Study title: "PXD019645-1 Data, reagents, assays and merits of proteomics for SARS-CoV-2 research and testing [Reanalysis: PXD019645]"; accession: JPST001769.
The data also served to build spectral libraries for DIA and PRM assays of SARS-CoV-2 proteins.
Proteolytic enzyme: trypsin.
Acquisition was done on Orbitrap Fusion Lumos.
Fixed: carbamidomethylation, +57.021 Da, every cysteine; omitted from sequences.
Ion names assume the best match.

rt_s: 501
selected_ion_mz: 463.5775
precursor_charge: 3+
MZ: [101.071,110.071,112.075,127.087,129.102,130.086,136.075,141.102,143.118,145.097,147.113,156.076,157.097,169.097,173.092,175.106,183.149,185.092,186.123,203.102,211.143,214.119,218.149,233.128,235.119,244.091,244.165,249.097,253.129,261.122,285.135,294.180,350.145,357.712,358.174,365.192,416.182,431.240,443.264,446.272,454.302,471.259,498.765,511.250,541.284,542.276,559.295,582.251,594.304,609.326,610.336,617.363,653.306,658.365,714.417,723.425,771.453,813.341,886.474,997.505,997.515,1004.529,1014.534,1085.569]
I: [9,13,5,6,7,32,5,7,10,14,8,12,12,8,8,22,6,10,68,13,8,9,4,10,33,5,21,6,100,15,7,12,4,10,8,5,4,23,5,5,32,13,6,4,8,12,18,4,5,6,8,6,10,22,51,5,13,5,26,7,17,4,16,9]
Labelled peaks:
101.071	Imm-Q
110.071	Imm-H
129.102	y1-H2O
130.086	y1-NH3
147.113	y1
175.106	a2
185.092	b2-H2O
203.102	b2
294.180	y2
365.192	int(VQH)
431.240	y3
498.765	y8-H2O^2
541.284	y4-H2O
542.276	y4-NH3
559.295	y4
658.365	y5
771.453	y6
886.474	y7
997.515	y8-NH3
1014.534	y8
1085.569	y9
First choice: TTTAQDLVQHFK (0.99)
Modifications: none | Formula: C61H97N17O20 | Monoisotopic mass: 1387.7096 Da | Precursor mass error: +0.8 ppm | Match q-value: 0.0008 | Measured neutral mass: 1387.711 Da